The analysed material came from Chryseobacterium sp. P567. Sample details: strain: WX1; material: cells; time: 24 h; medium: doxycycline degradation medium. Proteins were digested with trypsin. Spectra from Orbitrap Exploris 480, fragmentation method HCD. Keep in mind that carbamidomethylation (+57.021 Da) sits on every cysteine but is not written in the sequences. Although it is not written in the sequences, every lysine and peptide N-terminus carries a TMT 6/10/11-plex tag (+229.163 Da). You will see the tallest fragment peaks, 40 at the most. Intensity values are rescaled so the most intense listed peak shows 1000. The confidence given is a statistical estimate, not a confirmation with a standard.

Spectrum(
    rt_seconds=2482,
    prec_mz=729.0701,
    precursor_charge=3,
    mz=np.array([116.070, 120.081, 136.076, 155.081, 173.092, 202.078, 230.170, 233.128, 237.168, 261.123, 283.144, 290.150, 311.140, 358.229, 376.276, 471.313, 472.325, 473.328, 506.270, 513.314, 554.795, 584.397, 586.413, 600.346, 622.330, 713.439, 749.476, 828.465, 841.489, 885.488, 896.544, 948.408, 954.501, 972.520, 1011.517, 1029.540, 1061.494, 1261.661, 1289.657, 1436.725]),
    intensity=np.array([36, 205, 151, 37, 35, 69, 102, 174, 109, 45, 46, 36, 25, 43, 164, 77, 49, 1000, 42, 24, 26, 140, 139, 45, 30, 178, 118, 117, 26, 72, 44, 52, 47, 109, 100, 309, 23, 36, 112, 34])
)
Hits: {"QLLEN(+0.98)GSGPYFYLPK": 0.99}
Modifications: deamidation on N5; Calculated monoisotopic mass: 2184.1873 Da; Share of listed intensity explained: 86%; Bond coverage: 13 of 14; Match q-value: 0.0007; Observed mass: 2184.188 Da
Annotation: imm(F) 120.081; imm(Y) 136.076; internal-GP 155.081; cleaved tag 230.170; internal-PY-CO 233.128; y2 2+ 237.168; internal-PY 261.123; internal-YF-CO 283.144; internal-YF 311.140; b1 358.229; y1 376.276; b2 471.313; y2 473.328; b3 584.397; y3 586.413; b4 713.439; y4 749.476; b5 828.465; b6 885.488; y5 896.544; b7-H2O 954.501; b7 972.520; b8 1029.540; a10 1261.661; b10 1289.657; b11 1436.725